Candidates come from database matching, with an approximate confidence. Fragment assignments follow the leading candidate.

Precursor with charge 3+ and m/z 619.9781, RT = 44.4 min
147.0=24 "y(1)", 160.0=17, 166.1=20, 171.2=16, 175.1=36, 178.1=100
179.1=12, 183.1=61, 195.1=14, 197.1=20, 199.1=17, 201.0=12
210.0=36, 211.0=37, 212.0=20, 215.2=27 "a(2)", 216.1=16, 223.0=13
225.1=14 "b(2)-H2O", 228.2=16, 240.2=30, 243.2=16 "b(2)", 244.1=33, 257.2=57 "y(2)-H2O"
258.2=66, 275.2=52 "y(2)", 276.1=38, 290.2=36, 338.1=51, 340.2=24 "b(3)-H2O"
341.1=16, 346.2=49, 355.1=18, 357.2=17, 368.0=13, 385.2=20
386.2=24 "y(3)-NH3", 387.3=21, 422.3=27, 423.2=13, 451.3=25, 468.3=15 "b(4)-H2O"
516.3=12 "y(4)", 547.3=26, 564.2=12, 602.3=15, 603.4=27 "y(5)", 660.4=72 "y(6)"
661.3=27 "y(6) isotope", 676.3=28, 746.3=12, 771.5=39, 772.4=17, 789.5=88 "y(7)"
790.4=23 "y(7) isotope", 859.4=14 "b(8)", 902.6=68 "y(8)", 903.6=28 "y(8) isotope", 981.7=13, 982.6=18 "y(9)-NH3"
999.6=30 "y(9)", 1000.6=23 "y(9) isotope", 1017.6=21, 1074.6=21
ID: EIDQQSSAPLEGSLQQK
Reliability: 99%
PTMs: none; Elemental formula: C77H128N22O31; Theoretical neutral mass: 1856.9116 Da; Precursor mass error: +0.5 ppm; Bond coverage: 9 of 16; Specificity: one end was not made by the enzyme; Stretches of unproven order: E1-I2, D3-A8, L14-Q15

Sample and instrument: Proteins were subjected to digestion with trypsin. Fragmentation: HCD. Fragments were measured at unit resolution, so match them within 0.5 m/z.